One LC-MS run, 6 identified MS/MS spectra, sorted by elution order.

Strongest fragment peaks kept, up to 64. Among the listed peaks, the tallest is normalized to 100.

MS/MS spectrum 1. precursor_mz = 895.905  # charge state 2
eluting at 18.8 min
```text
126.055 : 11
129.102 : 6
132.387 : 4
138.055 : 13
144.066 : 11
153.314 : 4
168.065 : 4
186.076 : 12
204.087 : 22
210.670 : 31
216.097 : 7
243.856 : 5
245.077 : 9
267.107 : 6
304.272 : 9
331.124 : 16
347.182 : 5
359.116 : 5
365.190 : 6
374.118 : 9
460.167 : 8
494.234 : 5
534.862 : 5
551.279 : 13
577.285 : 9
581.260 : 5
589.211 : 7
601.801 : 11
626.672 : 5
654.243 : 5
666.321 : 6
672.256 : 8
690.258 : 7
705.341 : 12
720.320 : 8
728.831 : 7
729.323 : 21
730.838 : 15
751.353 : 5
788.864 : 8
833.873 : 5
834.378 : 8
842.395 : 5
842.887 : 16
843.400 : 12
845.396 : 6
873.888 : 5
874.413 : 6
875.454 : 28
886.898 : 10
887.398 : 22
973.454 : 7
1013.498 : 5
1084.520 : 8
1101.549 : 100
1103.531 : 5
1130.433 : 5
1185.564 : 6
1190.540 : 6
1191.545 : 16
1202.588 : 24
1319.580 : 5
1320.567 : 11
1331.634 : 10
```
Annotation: 1101.549 y9; 875.454 y7; 1202.588 y10; 887.398 precursor-NH3++; 331.124 b3; 730.838 y12++; 551.279 y9++; 705.341 y5; 601.801 y10++; 1331.634 y11; 886.898 precursor-H2O++; 245.077 internal DE; 374.118 internal DEE; 577.285 y4; 1084.520 y9-NH3; 460.167 b4; 672.256 b6-H2O; 690.258 b6; 216.097 b2; 589.211 b5; 1185.564 y10-NH3; 666.321 y11++; 129.102 y1-H2O; 494.234 y8-NH3++
ID: TNDEETPEGLQNC(cam)RK
Confidence: 99%
Chemical formula: C70H115N23O30S
Calculated mass: 1789.7901 Da
Residues the ladder does not order: T1-N2, P7-E8, G9-L10, N12-K15

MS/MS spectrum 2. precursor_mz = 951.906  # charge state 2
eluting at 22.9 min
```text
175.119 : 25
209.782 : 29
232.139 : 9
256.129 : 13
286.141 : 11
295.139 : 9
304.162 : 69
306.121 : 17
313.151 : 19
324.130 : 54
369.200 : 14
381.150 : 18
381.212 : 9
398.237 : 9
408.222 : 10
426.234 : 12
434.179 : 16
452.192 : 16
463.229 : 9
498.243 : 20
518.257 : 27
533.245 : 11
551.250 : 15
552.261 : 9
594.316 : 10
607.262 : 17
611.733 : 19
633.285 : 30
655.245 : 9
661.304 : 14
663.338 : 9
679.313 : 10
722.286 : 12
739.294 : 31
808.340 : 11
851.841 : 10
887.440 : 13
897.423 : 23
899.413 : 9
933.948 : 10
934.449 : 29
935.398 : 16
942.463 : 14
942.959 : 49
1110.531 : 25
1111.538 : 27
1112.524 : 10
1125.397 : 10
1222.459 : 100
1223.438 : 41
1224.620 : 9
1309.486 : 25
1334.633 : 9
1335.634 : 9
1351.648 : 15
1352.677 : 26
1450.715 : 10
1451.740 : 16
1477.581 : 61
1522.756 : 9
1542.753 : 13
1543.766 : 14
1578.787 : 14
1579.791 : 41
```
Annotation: 1222.459 y11; 1477.581 y14; 739.294 y14++; 175.119 y1; 1309.486 y12; 611.733 y11++; 313.151 internal SGPA; 607.262 y5; 256.129 internal PAS; 426.234 b5; 722.286 y6; 1125.397 y10; 408.222 b5-H2O; 594.316 b7; 851.841 y17++; 655.245 y12++; 398.237 a5; 663.338 b8-H2O
ID: LSGPAPASPGAC(cam)DDC(cam)GQSR
Confidence: 90%
Chemical formula: C74H119N25O30S2
Calculated mass: 1901.7996 Da
Residues the ladder does not order: L1-S2, G3-A5, P6-A7, G10-D13, C15-S18

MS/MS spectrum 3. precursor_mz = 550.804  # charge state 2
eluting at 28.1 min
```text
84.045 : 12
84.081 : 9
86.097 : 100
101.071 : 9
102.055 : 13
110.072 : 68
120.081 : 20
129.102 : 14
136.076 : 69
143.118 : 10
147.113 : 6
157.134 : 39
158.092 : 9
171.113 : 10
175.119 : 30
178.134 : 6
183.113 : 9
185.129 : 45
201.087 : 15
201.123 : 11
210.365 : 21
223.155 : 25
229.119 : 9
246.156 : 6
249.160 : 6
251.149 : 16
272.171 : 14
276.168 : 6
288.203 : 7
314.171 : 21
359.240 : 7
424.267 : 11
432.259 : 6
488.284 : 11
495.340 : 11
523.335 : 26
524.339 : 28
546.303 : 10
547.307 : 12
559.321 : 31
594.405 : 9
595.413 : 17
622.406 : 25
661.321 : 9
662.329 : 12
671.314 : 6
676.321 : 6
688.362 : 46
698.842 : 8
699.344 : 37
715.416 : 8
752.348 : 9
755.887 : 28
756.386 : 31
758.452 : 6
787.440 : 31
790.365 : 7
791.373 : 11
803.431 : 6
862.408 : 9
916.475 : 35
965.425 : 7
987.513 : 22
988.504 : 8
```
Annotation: 86.097 immonium L/I; 688.362 y6; 185.129 b2; 157.134 a2; 916.475 y8; 787.440 y7; 559.321 y5; 175.119 y1; 987.513 y9; 314.171 b3; 102.055 immonium E; 84.045 immonium E-H2O; 488.284 y4; 158.092 y1-NH3; 359.240 y3; 246.156 y2
ID: IAEVEAEIAR
Confidence: 99%
Chemical formula: C47H81N13O17
Calculated mass: 1099.5873 Da
Residues the ladder does not order: none
Likely interfering peptide: RGPLVVYAEDNGVTR, charge 3, m/z 549.29; its peaks: 276.168 y2; 424.267 b4; 432.259 y4; 523.335 b5; 546.303 y5; 622.406 b6; 790.365 y7

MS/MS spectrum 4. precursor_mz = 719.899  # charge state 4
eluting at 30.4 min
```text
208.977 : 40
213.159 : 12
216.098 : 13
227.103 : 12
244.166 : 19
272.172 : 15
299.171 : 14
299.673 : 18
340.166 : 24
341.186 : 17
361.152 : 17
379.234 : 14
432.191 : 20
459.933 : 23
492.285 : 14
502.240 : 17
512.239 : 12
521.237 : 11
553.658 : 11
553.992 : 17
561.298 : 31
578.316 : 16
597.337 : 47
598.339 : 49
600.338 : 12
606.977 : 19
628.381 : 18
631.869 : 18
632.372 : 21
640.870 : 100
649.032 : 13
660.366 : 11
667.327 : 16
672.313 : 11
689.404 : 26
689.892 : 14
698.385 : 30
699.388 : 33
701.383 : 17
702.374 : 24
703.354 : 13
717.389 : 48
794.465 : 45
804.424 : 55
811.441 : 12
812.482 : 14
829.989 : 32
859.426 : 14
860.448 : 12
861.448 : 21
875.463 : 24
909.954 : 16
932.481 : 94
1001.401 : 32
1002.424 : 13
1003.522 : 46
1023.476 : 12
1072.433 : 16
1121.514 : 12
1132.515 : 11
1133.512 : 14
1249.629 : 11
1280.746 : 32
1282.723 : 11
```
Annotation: 640.870 b13++; 932.481 y10; 804.424 y8; 717.389 y7; 1003.522 y11; 794.465 b16++; 699.388 y7-H2O; 829.989 b17++; 1280.746 b13; 561.298 y5; 689.404 b14++; 875.463 y9; 459.933 b14+++; 632.372 b13-H2O++ isotope; 631.869 b13-H2O++; 553.992 b17+++ isotope; 272.172 y2; 492.285 b15+++; 379.234 internal APPL; 649.032 b20+++; 216.098 internal SQ; 213.159 internal LV; 553.658 b17+++; 660.366 y6
ID: KSEALVRPAAVSAPPLASQAGASGVSTTPR
Confidence: 90%
Chemical formula: C123H210N38O41
Calculated mass: 2875.5516 Da
Residues the ladder does not order: K1-A13, S18-Q19, S26-T28, P29-R30

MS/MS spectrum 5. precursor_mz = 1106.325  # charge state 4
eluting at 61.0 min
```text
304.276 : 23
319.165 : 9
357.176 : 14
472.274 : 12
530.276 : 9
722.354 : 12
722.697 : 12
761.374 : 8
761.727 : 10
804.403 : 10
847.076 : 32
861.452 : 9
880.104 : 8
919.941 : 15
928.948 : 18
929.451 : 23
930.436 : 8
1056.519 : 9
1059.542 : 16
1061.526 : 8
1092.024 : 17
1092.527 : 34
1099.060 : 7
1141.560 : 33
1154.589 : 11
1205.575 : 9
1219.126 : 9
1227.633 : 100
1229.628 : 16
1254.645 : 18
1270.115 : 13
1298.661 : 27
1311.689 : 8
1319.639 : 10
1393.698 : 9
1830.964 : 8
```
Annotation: 1227.633 y11; 1092.527 b20++ isotope; 1141.560 b21++; 847.076 b23+++; 1298.661 y12; 929.451 b16++ isotope; 928.948 b16++; 1092.024 b20++; 1059.542 y9; 919.941 b16-H2O++; 357.176 internal VQE; 1270.115 b23++; 472.274 y4; 1319.639 b24++; 530.276 y9++; 1056.519 b19++; 1205.575 b22++; 861.452 y7; 761.374 b21+++; 880.104 b24+++
ID: YAYNLFDKLQSHFASAPGTAVQEVFLLLAPAPTFNQPVEK
Confidence: 90%
Chemical formula: C208H309N49O58
Calculated mass: 4421.2736 Da
Residues the ladder does not order: Y1-A16, P17-T19, F25-L28, P30-A31, P32-T33, F34-Q36, P37-K40

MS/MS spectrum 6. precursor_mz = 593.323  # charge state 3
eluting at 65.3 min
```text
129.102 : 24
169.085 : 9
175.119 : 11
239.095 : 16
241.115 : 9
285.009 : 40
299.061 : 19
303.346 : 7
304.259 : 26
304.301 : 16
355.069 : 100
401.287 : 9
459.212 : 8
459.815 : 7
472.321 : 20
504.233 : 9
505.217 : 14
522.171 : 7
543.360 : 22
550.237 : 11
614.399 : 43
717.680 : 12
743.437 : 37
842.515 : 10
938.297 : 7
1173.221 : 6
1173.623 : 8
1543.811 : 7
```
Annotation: 614.399 y6; 743.437 y7; 129.102 a2; 543.360 y5; 472.321 y4; 175.119 y1; 842.515 y8; 401.287 y3; 1173.623 y11
ID: GVSTFLAEMVEAAAILR
Confidence: 99%
Chemical formula: C79H132N20O24S
Calculated mass: 1776.9444 Da
Residues the ladder does not order: G1-L6, A7-M9

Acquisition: The biological source of the sample is Toxoplasma gondii GT1. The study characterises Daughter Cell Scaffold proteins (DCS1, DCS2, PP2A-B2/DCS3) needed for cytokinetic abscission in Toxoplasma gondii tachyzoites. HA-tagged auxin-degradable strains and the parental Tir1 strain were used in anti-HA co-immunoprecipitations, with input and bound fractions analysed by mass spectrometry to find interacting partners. Sample details: material: tachyzoites. The enzyme used for digestion was trypsin. The mass spectrometer was Q Exactive.